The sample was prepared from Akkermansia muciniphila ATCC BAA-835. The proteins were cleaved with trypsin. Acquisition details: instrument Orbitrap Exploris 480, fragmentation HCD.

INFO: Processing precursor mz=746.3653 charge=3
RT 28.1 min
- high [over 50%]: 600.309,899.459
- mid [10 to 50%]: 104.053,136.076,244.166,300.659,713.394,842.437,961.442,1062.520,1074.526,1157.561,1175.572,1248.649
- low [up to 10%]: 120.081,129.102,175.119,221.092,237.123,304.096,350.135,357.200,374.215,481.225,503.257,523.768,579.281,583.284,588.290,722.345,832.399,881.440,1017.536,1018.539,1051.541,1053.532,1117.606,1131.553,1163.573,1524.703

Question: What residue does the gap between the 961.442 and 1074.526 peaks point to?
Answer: That is a gap of 113.084, so it matches leucine or isoleucine (L/I) (residue mass 113.084).

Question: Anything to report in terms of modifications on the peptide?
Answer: No reportable modification.

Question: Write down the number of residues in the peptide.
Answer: A total of 20 residues.

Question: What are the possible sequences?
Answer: MGDLTRASEITYGELPEAQR
Confidence: secure
Not ruled out: none close

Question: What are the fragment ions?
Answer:
M immonium: 104.05
Y immonium: 136.08
y1: 175.12
internal-YG: 221.09
y5++: 300.66
b3: 304.10
internal-YGE: 350.14
y6++: 357.20
y3: 374.22
b9++: 481.23
y4: 503.26
b11-H2O++: 579.28
y5-NH3: 583.28
b11++: 588.29
y5: 600.31
y6: 713.39
b8: 832.40
y7: 842.44
y8-H2O: 881.44
y8: 899.46
b9: 961.44
y19++: 1053.53
y9: 1062.52
b10: 1074.53
b11-H2O: 1157.56
y10: 1163.57
b11: 1175.57
b14: 1524.70

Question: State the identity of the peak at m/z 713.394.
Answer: The ion y6 accounts for m/z 713.394: the last 6 residues (LPEAQR), charge 1+.